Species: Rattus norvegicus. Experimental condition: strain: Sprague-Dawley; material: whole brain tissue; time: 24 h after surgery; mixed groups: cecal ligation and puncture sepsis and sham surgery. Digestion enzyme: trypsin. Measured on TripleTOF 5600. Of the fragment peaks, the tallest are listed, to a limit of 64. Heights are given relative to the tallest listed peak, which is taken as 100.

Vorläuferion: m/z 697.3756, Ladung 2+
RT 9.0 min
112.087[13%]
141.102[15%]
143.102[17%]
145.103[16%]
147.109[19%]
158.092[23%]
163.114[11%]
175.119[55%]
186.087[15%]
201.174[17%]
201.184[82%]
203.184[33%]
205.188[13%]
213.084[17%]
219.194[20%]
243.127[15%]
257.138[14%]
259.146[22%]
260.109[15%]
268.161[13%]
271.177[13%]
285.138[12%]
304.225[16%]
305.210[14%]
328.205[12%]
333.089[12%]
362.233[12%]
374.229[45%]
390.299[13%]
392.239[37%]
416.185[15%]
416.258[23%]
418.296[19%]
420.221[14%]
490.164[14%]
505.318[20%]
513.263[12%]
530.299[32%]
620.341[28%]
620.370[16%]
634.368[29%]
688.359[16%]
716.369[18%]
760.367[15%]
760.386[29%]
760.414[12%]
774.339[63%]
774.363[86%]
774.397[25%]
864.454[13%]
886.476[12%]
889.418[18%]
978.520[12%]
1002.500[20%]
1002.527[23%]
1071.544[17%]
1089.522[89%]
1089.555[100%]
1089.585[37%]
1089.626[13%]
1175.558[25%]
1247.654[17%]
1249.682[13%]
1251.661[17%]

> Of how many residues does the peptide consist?
10 residues long.

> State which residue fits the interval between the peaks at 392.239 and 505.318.
Between the peaks lies a gap of 113.079, matching leucine or isoleucine (L/I), for which the residue mass is 113.084.

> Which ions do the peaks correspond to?
1089.522: b8-NH3+
175.119: y1+
392.239: b1+
530.299: y5+
634.368: b3+
760.386: y7+
158.092: y1-NH3+
1002.527: y9+
416.258: y4+
505.318: b2+
889.418: y8+
688.359: precursor-H2O++
257.138: y5-NH3++
305.210: whole tag
271.177: y2-NH3+
112.087: R-NH3 immonium
864.454: b5+

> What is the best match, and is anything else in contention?
(+304.21)-SLETENAGLR (high)

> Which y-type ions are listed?
y1, y4, y5, y7, y8 and y9.

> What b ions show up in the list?
b1, b2, b3 and b5.